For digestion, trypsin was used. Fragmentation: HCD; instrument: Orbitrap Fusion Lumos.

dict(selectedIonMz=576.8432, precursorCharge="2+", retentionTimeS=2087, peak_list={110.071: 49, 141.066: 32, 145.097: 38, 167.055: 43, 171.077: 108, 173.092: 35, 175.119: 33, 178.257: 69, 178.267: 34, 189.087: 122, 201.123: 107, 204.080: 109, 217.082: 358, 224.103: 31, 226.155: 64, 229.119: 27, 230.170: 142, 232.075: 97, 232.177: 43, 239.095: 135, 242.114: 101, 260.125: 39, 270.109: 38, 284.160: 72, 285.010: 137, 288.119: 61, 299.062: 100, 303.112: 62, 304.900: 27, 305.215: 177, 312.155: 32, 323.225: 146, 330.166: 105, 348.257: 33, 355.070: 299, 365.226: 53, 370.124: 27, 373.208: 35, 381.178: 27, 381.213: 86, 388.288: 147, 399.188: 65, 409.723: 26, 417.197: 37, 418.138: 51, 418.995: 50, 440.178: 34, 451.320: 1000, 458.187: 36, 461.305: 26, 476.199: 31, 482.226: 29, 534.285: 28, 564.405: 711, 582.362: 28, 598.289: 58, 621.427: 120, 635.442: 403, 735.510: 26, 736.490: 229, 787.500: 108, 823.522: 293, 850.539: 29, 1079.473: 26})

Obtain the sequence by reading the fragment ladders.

Neutral precursor mass: 1151.672 Da, from m/z 576.8432 at charge 2+.

In the y series, reading runs from the C-terminus and begins at water plus a proton (19.018):
y1 451.320: +432.302 = K(+304.21)
y2 564.405: +113.085 = L/I
y3 635.442: +71.037 = A
y4 736.490: +101.048 = T
y5 823.522: +87.032 = S
From: last y ion; to: whole peptide (MH+); difference: 329.16 = a gap, left open

b ions, from the N-terminus, starting at a proton (1.007):
b2 217.082: +216.075 = a gap consistent with D + T, or E + S
b3 330.166: +113.084 = L/I
b4 417.197: +87.031 = S

That gives {216.075}LSTALK[+304.2071]; these steps do not settle the rest. Read L as L or I.

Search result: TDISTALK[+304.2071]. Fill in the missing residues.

216.075: TD, 216.075 by calculation
Total: 1151.672 Da calculated, 1151.672 Da from the precursor.

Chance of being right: 0.98
Ion assignments:
ion	m/z
y1	451.320
y2	564.405
y3	635.442
b2	217.082
y5	823.522
y4	736.490
whole tag	305.215
a2	189.087
int(IS)	201.123
b3	330.166
int(STA-H2O)	242.114
b4-H2O	399.188
int(STA)	260.125
int(TA-CO)	145.097
b4	417.197
int(TA)	173.092
int(ISTA)	373.208
b3-H2O	312.155
int(DI)	229.119